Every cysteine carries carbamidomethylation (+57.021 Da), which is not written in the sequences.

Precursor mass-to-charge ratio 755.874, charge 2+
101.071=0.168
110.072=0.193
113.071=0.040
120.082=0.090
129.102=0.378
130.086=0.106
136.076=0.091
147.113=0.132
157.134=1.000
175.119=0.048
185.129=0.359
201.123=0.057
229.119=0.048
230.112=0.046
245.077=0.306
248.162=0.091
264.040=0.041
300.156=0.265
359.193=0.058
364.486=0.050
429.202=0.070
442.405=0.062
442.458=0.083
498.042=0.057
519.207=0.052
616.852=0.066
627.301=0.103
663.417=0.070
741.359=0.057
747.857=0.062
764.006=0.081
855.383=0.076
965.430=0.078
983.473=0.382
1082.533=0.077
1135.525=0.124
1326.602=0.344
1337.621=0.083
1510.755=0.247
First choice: AIDEVNEITQQTK with a sodium ion in place of a proton (+21.982 Da) (unlocalised)
Probability correct: 90%
Measured neutral mass: 1509.733 Da
Ion assignments: 147.11 (y1), 248.16 (y2), 983.47 (y8), 1082.53 (y9), 1326.60 (y11), 185.13 (b2), 300.16 (b3), 429.20 (b4), 1135.53 (b10), 129.10 (y1-H2O), 130.09 (y1-NH3), 359.19 (y3-NH3), 157.13 (a2), 201.12 (internal-ID-CO), 229.12 (internal-ID), 230.11 (internal-TQ), 245.08 (internal-DE), 101.07 (immonium Q)

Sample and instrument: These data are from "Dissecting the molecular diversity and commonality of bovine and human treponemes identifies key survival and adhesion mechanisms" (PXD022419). Sample details: material: cell pellet. Protein cleavage by trypsin. MS/MS acquired on Q Exactive.